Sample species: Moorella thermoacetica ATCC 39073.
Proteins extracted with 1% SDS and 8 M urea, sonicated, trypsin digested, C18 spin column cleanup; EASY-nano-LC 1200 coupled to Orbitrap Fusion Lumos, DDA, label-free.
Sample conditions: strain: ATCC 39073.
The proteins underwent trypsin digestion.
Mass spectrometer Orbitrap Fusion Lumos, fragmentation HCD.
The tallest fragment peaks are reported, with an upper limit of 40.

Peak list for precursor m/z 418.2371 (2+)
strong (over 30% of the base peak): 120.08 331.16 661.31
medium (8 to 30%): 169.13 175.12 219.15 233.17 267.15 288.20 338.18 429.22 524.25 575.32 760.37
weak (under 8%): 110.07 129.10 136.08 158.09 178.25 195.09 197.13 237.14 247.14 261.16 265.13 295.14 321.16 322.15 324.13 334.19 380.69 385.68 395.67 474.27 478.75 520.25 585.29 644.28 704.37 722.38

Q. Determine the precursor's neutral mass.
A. Subtract 1.00728 from the m/z and multiply the result by 2: 834.460 Da.

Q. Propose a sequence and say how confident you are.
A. {"LFTADLR": "very strong"}

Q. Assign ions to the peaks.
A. 175.12 y(1), 288.20 y(2), 474.27 y(4), 575.32 y(5), 722.38 y(6), 261.16 b(2), 158.09 y(1)-NH3, 704.37 y(6)-H2O, 233.17 a(2), 120.08 F immonium

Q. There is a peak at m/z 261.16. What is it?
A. At m/z 261.16: b(2), corresponding to the first 2 residues (LF), charge 1+.

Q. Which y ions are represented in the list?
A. y1, y2, y4, y5 and y6.

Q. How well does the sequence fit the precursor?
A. The mass error is -0.4 ppm, as the calculated m/z is 418.2373.

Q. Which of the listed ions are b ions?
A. b2.